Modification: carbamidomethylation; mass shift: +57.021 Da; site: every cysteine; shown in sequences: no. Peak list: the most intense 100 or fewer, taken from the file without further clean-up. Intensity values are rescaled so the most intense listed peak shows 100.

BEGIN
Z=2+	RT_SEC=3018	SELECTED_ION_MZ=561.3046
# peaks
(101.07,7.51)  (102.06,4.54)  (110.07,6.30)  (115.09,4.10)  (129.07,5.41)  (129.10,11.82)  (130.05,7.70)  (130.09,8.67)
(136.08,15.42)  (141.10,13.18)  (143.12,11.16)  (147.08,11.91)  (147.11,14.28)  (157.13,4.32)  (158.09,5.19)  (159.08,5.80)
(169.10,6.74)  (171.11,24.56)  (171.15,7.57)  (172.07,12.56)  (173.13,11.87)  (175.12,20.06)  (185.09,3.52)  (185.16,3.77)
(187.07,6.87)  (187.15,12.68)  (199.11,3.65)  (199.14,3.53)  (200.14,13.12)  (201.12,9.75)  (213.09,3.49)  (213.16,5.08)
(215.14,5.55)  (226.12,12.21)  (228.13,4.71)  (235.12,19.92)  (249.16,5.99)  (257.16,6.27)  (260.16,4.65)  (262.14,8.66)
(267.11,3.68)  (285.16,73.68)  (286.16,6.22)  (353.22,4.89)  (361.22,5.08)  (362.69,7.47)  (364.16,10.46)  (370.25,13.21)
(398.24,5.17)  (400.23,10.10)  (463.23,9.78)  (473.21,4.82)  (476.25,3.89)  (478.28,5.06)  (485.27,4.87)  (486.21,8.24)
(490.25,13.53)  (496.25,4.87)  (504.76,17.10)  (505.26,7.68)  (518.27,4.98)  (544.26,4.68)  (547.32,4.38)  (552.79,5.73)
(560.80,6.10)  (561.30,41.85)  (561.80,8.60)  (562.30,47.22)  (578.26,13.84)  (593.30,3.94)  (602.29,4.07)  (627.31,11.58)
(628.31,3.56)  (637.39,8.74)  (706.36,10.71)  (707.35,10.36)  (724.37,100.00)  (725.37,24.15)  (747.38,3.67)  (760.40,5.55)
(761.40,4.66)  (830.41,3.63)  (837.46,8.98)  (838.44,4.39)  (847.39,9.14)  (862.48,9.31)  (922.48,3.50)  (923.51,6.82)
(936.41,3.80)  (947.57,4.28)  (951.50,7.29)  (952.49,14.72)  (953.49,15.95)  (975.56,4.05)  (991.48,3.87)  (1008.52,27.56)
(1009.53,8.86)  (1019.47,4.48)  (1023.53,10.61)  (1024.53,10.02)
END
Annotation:
147.11	y1 +K
262.14	y2 +D
490.25	y4 +EV
627.31	y5 +H
724.37	y6 +P
362.69	y6(2+)
837.46	y7 +L
951.50	y8 +N
476.25	y8(2+)
1008.52	y9 +G
504.76	y9(2+)
171.11	b2 +IG
285.16	b3 +N
398.24	b4 +L
761.40	b7 +PHE
129.10	y1-H2O
130.09	y1-NH3
706.36	y6-H2O
496.25	y9-NH3(2+)
143.12	a2
257.16	a3
370.25	a4
552.79	precursor-NH3(2+)
172.07	int. GN
200.14	int. NL-CO
228.13	int. NL
235.12	int. PH
267.11	int. HE
364.16	int. PHE
463.23	int. PHEV
578.26	int. PHEVD
102.06	imm(E)
110.07	imm(H)
286.16	b3+i
505.26	y9(2+)+i
628.31	y5+i
725.37	y6+i
1009.53	y9+i
Ranking:
1) IGNLPHEVDK	high, 99%
Elemental formula: C49H80N14O16; Share of listed intensity explained: 52%; Bond coverage: 9 of 9; From protein: Ras GTPase-activating protein-binding protein 1 (G3BP1, Q13283); Neutral mass: 1120.595 Da; Residues the ladder does not order: none

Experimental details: Sample source (organism): Homo sapiens. Sample details: method: Q Exactive, LC-MS/MS. The fragmentation method was HCD.